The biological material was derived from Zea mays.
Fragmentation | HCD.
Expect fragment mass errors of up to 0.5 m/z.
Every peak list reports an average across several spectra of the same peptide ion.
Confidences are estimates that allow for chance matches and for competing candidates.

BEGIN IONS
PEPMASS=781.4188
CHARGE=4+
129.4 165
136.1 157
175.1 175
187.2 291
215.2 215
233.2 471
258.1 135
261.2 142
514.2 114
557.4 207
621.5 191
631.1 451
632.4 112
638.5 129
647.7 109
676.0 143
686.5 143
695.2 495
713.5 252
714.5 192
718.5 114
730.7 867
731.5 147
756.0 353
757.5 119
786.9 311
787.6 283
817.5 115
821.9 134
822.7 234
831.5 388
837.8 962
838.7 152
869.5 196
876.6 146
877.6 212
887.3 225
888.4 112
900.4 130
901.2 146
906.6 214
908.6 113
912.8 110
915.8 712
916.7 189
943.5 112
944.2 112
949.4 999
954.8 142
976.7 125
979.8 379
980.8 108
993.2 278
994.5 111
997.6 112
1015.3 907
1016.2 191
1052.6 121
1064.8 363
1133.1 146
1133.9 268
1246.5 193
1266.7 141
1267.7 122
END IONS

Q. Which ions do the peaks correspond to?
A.
- y1+, 175.1
- y5+, 638.5
- y9++, 557.4
- y10++, 631.1
- y11++, 695.2
- y12++, 730.7
- y13++, 786.9
- y14++, 837.8
- y15++, 887.3
- y16++, 915.8
- y17++, 979.8
- y18++, 1015.3
- y19++, 1064.8
- y20++, 1133.1
- y20+++, 756.0
- y22++, 1246.5
- y22+++, 831.5
- b2+, 261.2
- b12++, 676.0
- a2+, 233.2

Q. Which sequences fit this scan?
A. FLQENPEHVAQGVTLAQFSFQIPRPLR
Certainty: 99%
Not ruled out: nothing close

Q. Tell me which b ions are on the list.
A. b2 and b12.

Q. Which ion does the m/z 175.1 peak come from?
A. That peak, m/z 175.1, is y1+: the last residue (R), charge 1+.